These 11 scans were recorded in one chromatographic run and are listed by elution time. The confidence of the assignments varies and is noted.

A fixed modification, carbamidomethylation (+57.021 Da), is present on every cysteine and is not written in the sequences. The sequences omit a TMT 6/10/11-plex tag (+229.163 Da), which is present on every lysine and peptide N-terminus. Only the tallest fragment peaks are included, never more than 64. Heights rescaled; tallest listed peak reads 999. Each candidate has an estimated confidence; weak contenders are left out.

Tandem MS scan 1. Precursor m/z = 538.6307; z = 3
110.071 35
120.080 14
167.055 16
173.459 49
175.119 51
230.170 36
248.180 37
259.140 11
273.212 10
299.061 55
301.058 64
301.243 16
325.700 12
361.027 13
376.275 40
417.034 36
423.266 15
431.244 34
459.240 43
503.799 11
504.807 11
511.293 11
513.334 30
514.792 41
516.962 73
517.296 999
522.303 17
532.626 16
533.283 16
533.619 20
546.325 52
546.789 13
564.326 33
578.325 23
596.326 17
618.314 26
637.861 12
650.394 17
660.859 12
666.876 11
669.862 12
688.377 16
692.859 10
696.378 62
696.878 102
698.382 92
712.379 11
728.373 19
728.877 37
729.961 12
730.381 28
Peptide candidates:
- GGN[Deamidated]M[Oxidation]KEVFTR | 0.65
Fragment annotation:
| m/z | ion |
|---|---|
| 120.08 | F immonium |
| 175.12 | y1 |
| 230.17 | cleaved tag |
| 259.14 | y2-NH3 |
| 431.24 | a3 |
| 459.24 | b3 |
| 504.81 | y6(2+) |
| 517.30 | prec-CH4SO(3+) |
| 522.30 | y4 |
| 532.63 | prec-H2O(3+) |
| 546.33 | y7-CH4SO(2+) |
| 546.79 | b6(2+) |
| 578.33 | y7(2+) |
| 596.33 | b7(2+) |
| 660.86 | b8-H2O(2+) |
| 669.86 | b8(2+) |

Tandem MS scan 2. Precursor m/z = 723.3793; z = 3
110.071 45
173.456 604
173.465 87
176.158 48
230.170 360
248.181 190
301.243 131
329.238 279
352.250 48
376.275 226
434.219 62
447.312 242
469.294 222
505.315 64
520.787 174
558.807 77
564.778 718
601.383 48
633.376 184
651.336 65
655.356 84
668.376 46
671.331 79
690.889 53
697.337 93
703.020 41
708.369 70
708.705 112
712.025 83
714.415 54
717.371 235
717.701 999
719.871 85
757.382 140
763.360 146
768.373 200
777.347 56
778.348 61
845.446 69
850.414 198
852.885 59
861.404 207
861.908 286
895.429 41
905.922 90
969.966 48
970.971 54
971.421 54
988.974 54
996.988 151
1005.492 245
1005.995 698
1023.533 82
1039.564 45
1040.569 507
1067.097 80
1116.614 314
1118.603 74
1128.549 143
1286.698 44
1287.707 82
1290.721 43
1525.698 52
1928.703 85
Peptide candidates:
- GTVRPANDFNPDADAK with a sodium ion in place of a proton (+21.982 Da) (unlocalised) | 0.35
Fragment annotation:
| m/z | ion |
|---|---|
| 230.17 | cleaved tag |
| 376.28 | y1 |
| 434.22 | y6(2+) |
| 447.31 | y2 |
| 469.29 | b3-H2O |
| 520.79 | b8(2+) |
| 564.78 | y8(2+) |
| 651.34 | b10(2+) |
| 655.36 | y4 |
| 717.37 | prec-H2O(3+) |
| 717.70 | prec-NH3(3+) |
| 757.38 | b12(2+) |
| 763.36 | y12(2+) |
| 850.41 | y6-NH3 |
| 852.89 | b14-NH3(2+) |
| 861.40 | b14(2+) |
| 861.91 | b14(2+)+i |
| 1023.53 | b8-NH3 |
| 1040.57 | b8 |
| 1128.55 | y8 |
| 1525.70 | y12 |

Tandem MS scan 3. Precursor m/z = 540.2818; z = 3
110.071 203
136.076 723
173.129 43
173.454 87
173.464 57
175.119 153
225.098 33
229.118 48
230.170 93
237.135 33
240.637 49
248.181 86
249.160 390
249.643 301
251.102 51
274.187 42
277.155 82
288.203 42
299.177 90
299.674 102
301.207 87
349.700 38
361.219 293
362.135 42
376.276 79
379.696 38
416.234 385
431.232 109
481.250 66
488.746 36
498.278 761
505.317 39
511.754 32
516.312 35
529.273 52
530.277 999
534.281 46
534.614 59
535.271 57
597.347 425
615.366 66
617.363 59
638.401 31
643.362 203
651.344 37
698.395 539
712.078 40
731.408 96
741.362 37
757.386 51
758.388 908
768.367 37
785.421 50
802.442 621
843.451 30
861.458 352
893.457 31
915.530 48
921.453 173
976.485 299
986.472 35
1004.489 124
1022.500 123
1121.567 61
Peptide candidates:
- AN[Deamidated]NIDYTVHSVR | 0.90
Modifications: deamidation on N2
Molecular formula: C67[13C]4H112N19[15N]O23
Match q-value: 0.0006
Order taken from the database: none
Fragment annotation:
| m/z | ion |
|---|---|
| 110.07 | H immonium |
| 136.08 | Y immonium |
| 175.12 | y1 |
| 225.10 | int(HS) |
| 229.12 | int(ID) |
| 230.17 | cleaved tag |
| 237.14 | int(VH) |
| 240.64 | y4-H2O(2+) |
| 249.64 | y4(2+) |
| 274.19 | y2 |
| 299.18 | y5(2+) |
| 301.21 | b1 |
| 349.70 | y6(2+) |
| 361.22 | y3 |
| 416.23 | b2 |
| 431.23 | y7(2+) |
| 481.25 | y4-NH3 |
| 488.75 | y8(2+) |
| 498.28 | y4 |
| 530.28 | b3 |
| 534.28 | prec-H2O(3+) |
| 534.61 | prec-NH3(3+) |
| 597.35 | y5 |
| 615.37 | a4 |
| 643.36 | b4 |
| 698.40 | y6 |
| 741.36 | b5-NH3 |
| 758.39 | b5 |
| 843.45 | y7-H2O |
| 861.46 | y7 |
| 893.46 | a6 |
| 921.45 | b6 |
| 976.49 | y8 |
| 1004.49 | b7-H2O |
| 1022.50 | b7 |
| 1121.57 | b8 |

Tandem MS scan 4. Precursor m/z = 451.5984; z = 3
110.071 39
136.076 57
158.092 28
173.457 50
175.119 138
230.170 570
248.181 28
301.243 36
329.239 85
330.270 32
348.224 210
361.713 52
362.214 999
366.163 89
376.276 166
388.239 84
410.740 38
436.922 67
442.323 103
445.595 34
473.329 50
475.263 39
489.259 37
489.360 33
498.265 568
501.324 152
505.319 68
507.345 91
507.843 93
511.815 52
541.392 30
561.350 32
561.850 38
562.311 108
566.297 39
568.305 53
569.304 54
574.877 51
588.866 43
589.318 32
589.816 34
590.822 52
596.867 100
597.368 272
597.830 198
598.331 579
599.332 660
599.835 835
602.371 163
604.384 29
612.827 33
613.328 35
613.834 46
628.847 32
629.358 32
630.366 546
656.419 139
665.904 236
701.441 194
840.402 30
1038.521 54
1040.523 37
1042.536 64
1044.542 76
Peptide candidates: unassigned

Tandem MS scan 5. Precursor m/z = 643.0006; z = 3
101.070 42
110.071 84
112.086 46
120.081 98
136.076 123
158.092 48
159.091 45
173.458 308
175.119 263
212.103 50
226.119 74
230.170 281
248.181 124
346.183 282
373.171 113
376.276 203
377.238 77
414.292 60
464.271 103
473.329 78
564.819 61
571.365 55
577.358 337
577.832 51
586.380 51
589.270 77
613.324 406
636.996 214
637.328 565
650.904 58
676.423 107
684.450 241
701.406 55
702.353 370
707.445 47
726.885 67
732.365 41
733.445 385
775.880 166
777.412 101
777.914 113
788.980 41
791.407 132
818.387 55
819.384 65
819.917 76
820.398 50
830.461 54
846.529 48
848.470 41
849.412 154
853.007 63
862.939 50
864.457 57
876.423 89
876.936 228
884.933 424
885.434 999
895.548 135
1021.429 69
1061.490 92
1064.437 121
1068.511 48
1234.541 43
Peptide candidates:
- FSLVGIGGQDLNEGNR with a sodium ion in place of a proton (+21.982 Da) (unlocalised) | 0.90
Fragment annotation:
| m/z | ion |
|---|---|
| 101.07 | Q immonium |
| 112.09 | R-NH3 immonium |
| 120.08 | F immonium |
| 158.09 | y1-NH3 |
| 175.12 | y1 |
| 230.17 | cleaved tag |
| 346.18 | y3 |
| 377.24 | b1 |
| 464.27 | b2 |
| 577.36 | b3 |
| 589.27 | y5 |
| 637.00 | prec-H2O(3+) |
| 637.33 | prec-NH3(3+) |
| 676.42 | b4 |
| 702.35 | y6 |
| 732.37 | y14(2+) |
| 733.45 | b5 |
| 775.88 | y15(2+) |
| 846.53 | b6 |
| 1064.44 | y10-NH3 |
| 1234.54 | y12-NH3 |

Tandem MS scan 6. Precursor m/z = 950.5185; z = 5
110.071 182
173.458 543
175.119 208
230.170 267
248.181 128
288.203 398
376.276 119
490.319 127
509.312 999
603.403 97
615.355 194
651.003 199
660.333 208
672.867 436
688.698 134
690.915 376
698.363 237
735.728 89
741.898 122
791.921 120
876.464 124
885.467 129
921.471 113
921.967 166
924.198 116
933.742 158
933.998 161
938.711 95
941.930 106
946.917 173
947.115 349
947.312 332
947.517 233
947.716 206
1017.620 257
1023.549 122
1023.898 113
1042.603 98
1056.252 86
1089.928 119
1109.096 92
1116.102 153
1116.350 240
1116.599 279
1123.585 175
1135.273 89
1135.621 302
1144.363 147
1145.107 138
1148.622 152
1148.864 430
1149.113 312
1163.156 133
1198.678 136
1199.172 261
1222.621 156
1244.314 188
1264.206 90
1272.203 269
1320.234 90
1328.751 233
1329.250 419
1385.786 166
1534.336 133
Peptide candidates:
- AIMKDPDDHTVCHLLFANQTEKDILLRPELEELR selected as M+1 | 0.90
Modifications: only the fixed ones
Molecular formula: C201[13C]12H347N52[15N]3O62S2
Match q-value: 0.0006
Order taken from the database: A1-D5, P6-D7, H9-T10, V11-C12, N18-D23, I24-R27, P28-E32
Fragment annotation:
| m/z | ion |
|---|---|
| 110.07 | H immonium |
| 175.12 | y1 |
| 230.17 | cleaved tag |
| 288.20 | y2 |
| 509.31 | b5(2+) |
| 615.36 | b7(2+) |
| 660.33 | b13(3+) |
| 672.87 | b8(2+) |
| 690.92 | y11(2+) |
| 735.73 | b15(3+) |
| 791.92 | b10(2+) |
| 885.47 | y7 |
| 921.47 | b12(2+) |
| 921.97 | b12(2+)+i |
| 946.92 | prec-NH3(5+) |
| 947.12 | prec-NH3(5+)+i |
| 947.31 | prec-NH3(5+)+2i |
| 947.52 | prec-NH3(5+)+3i |
| 1017.62 | b5 |
| 1023.55 | y8-H2O |
| 1135.27 | y26(3+) |
| 1163.16 | y17(2+) |
| 1198.68 | y18(2+) |
| 1199.17 | y18(2+)+i |
| 1244.31 | y29(3+) |
| 1272.20 | y19(2+) |
| 1320.23 | y20-NH3(2+) |
| 1328.75 | y20(2+) |
| 1329.25 | y20(2+)+i |

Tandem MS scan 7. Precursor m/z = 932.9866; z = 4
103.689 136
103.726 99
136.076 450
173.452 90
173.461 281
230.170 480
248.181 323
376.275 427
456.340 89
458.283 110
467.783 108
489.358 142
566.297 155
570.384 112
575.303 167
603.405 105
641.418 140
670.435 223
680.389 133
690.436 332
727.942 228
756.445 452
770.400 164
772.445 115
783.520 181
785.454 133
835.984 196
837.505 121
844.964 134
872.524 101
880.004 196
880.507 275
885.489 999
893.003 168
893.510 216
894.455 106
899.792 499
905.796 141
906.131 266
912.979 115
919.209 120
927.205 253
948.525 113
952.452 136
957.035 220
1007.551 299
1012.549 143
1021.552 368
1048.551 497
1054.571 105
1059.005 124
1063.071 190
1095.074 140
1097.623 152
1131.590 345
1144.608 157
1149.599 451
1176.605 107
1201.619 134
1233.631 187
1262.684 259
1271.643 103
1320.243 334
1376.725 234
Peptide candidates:
- LLNADEYTLNYM[Oxidation]EQNTDKYPFSNLK selected as M+1 | 0.99
Modifications: oxidation on M12
Molecular formula: C159[13C]12H262N35[15N]3O52S
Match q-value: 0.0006
Order taken from the database: L1-L2
Fragment annotation:
| m/z | ion |
|---|---|
| 136.08 | Y immonium |
| 230.17 | cleaved tag |
| 376.28 | y1 |
| 456.34 | b2 |
| 467.78 | y6(2+) |
| 489.36 | y2 |
| 570.38 | b3 |
| 603.41 | y3 |
| 641.42 | b4 |
| 690.44 | y4 |
| 727.94 | y8(2+) |
| 756.45 | b5 |
| 785.45 | y9(2+) |
| 835.98 | y10(2+) |
| 837.51 | y5 |
| 885.49 | b6 |
| 893.00 | y11(2+) |
| 893.51 | y11(2+)+i |
| 948.53 | y12-NH3(2+) |
| 957.04 | y12(2+) |
| 1012.55 | y13-H2O(2+) |
| 1021.55 | y13(2+) |
| 1048.55 | b7 |
| 1063.07 | y14-CH4SO(2+) |
| 1095.07 | y14(2+) |
| 1097.62 | y7 |
| 1131.59 | b8-H2O |
| 1144.61 | y15-CH4SO(2+) |
| 1149.60 | b8 |
| 1176.61 | y15(2+) |
| 1201.62 | y16-CH4SO(2+) |
| 1233.63 | y16(2+) |
| 1262.68 | b9 |
| 1376.73 | b10 |

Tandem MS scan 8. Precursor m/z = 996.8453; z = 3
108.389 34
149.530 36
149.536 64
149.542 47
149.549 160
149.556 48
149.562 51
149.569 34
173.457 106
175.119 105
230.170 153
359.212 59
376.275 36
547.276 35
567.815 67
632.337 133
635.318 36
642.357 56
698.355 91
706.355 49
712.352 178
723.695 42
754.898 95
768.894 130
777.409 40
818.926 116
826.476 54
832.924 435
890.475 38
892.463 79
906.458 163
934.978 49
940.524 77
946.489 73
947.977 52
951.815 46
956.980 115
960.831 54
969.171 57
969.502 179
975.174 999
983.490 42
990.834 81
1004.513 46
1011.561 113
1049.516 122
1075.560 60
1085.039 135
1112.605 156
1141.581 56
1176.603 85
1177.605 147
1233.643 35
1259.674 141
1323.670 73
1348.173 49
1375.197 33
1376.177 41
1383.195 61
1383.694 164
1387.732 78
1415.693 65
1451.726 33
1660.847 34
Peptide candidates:
- EGMTKEECLQFTANALALAM[Oxidation]ER selected as M+1 | 0.99
Modifications: oxidation on M20
Molecular formula: C121[13C]8H213N31[15N]2O41S3
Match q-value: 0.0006
Order taken from the database: G2-M3, T4-E6, A19-E21
Fragment annotation:
| m/z | ion |
|---|---|
| 175.12 | y1 |
| 230.17 | cleaved tag |
| 359.21 | b1 |
| 547.28 | b3 |
| 567.82 | b6(2+) |
| 632.34 | b7(2+) |
| 635.32 | y5 |
| 642.36 | y6-CH4SO |
| 706.36 | y6 |
| 712.35 | b8(2+) |
| 768.89 | b9(2+) |
| 826.48 | y8-CH4SO |
| 832.92 | b10(2+) |
| 890.48 | y8 |
| 906.46 | b11(2+) |
| 940.52 | y9-CH4SO |
| 947.98 | b12-H2O(2+) |
| 956.98 | b12(2+) |
| 975.17 | prec-CH4SO(3+) |
| 983.49 | b13-H2O(2+) |
| 990.83 | prec-NH3(3+) |
| 1004.51 | y9 |
| 1011.56 | y10-CH4SO |
| 1049.52 | b14(2+) |
| 1075.56 | y10 |
| 1085.04 | b15(2+) |
| 1112.61 | y11-CH4SO |
| 1141.58 | b16(2+) |
| 1176.60 | y11 |
| 1177.61 | y11+i |
| 1233.64 | b18(2+) |
| 1259.67 | y12-CH4SO |
| 1323.67 | y12 |
| 1387.73 | y13-CH4SO |
| 1451.73 | y13 |
| 1660.85 | y15-CH4SO |

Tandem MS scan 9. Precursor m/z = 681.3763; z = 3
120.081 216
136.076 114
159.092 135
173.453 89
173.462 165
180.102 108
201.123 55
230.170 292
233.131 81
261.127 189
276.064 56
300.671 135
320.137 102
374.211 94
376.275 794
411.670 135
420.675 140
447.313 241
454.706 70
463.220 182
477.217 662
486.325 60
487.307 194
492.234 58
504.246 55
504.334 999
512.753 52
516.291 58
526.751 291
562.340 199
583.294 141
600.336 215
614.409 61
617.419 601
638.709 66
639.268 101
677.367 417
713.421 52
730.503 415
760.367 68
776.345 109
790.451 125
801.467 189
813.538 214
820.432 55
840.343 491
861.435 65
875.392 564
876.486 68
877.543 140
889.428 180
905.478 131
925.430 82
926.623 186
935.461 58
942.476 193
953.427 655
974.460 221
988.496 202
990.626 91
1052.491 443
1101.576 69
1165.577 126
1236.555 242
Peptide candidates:
- M[Dioxidation]DMSNIVLM[Oxidation]LIQK | 0.65
- MDM[Dioxidation]SNIVLM[Oxidation]LIQK | 0.25
Fragment annotation (first sequence):
| m/z | ion |
|---|---|
| 230.17 | cleaved tag |
| 374.21 | int(LM[Oxidation]L) |
| 376.28 | y1 |
| 486.33 | y2-H2O |
| 487.31 | y2-NH3 |
| 504.33 | y2 |
| 617.42 | y3 |
| 639.27 | b3 |
| 730.50 | y4 |
| 813.54 | y5-CH4SO |
| 840.34 | b5 |
| 877.54 | y5 |
| 925.43 | a6 |
| 926.62 | y6-CH4SO |
| 953.43 | b6 |
| 990.63 | y6 |
| 1052.49 | b7 |
| 1165.58 | b8 |

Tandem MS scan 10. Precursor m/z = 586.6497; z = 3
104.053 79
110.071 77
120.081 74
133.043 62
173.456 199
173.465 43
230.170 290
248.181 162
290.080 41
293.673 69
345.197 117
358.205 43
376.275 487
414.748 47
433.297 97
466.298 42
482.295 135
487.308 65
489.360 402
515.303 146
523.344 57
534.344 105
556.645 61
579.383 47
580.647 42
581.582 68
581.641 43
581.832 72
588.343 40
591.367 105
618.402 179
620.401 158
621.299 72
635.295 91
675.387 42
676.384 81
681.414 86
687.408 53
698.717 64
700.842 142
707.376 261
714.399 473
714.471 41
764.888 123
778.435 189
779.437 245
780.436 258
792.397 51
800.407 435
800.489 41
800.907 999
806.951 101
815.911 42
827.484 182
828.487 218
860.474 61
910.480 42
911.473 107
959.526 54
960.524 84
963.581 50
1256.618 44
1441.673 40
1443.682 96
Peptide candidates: none found

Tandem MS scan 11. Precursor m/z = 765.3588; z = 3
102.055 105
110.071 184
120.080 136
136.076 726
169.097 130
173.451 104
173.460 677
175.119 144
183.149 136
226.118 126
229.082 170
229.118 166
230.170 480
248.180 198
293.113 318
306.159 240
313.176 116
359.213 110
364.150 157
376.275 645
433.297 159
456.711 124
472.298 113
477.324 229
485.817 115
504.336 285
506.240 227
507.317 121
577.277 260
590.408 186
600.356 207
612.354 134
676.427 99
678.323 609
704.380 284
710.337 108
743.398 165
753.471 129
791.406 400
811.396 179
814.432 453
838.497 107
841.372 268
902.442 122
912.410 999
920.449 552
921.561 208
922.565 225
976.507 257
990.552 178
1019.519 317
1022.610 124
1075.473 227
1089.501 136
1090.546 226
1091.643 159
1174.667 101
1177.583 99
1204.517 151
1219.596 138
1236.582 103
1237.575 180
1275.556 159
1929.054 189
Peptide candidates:
- IAS[Phospho]EMAYEAVELTAAEMR | 0.95
Modifications: phosphorylation on S3
Molecular formula: C92[13C]4H158N22[15N]O35PS2
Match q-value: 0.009
Order taken from the database: I1-E4, A15-E16
Fragment annotation:
| m/z | ion |
|---|---|
| 102.06 | E immonium |
| 136.08 | Y immonium |
| 175.12 | y1 |
| 229.12 | int(VE) |
| 230.17 | cleaved tag |
| 293.11 | int(YE) |
| 306.16 | y2 |
| 364.15 | int(AYE) |
| 506.24 | y4 |
| 577.28 | y5 |
| 612.35 | b4-H3PO4 |
| 678.32 | y6 |
| 710.34 | b4 |
| 743.40 | b5-H3PO4 |
| 791.41 | y7 |
| 814.43 | b6-H3PO4 |
| 841.37 | b5 |
| 902.44 | y8-H2O |
| 912.41 | b6 |
| 920.45 | y8 |
| 1019.52 | y9 |
| 1075.47 | b7 |
| 1090.55 | y10 |
| 1177.58 | b9-H3PO4 |
| 1204.52 | b8 |
| 1219.60 | y11 |
| 1275.56 | b9 |

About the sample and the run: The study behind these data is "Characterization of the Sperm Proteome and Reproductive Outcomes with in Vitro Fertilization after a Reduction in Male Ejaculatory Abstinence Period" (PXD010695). The sample was prepared from Homo sapiens. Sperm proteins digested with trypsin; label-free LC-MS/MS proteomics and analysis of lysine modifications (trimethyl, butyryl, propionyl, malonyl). Sample conditions: material: sperm from semen; clinical group: normal. The enzyme used for digestion was trypsin. Mass spectrometer: Orbitrap Fusion. Fragmentation method: HCD.